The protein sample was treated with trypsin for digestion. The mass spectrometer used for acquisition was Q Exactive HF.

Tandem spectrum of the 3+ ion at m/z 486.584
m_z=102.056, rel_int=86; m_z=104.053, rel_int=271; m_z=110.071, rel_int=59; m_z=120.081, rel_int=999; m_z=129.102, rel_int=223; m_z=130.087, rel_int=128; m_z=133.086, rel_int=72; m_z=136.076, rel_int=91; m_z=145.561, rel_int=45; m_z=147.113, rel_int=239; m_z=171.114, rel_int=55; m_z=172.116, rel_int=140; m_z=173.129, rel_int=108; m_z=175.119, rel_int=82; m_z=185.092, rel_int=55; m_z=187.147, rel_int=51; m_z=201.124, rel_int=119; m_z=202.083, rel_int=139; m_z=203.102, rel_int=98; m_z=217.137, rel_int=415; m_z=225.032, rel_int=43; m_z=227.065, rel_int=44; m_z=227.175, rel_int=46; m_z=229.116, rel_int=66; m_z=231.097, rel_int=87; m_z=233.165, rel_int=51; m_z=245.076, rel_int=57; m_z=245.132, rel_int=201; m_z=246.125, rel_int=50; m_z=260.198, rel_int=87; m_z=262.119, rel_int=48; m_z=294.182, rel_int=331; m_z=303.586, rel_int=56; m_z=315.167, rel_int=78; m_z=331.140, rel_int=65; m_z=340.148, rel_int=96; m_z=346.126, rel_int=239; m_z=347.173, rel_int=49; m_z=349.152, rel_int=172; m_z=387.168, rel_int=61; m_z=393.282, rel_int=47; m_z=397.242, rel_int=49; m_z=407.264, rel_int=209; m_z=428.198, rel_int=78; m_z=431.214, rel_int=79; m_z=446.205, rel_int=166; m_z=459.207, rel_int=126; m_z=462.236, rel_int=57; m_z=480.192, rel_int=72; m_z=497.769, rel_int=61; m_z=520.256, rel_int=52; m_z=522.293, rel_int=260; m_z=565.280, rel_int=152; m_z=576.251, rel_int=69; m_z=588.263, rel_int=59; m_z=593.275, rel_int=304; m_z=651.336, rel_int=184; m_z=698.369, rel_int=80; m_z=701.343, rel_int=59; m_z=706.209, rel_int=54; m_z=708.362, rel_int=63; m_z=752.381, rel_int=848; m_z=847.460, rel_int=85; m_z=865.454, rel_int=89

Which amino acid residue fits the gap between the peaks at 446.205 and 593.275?
Observed 147.070, residue mass 147.068, matched to phenylalanine (F).

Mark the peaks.
y1 147.113
y2 294.182
y3 407.264
y4 522.293
y5 651.336
y6 752.381
b2 245.132
b4 446.205
b5 593.275
y1-H2O 129.102
y1-NH3 130.087
y7-H2O 847.460
y8-H2O++ 497.769
b4-H2O 428.198
b5-NH3 576.251
a2 217.137
a5 565.280
int LS-CO 173.129
int LS 201.124
int SN 202.083
int TE-CO 203.102
int ED-H2O 227.065
int DL 229.116
int TE 231.097
int ED 245.076
int NF 262.119
int LSN 315.167
int SNF-H2O 331.140
int TED 346.126
int SNF 349.152
int LTED 459.207
int LSNF 462.236
immonium E 102.056
immonium M 104.053
immonium F 120.081

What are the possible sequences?
  MLSNFLTEDLFK (prob. 99%)

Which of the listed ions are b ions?
b2, b4 and b5.

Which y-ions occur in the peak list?
y1, y2, y3, y4, y5 and y6.

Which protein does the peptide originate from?
Aminopeptidase N (ANPEP, P79098), residues 483 to 494; number of other genes with the same peptide: 1.

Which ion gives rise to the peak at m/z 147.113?
Peak at m/z 147.113, assigned y1: the last residue (K), charge 1+.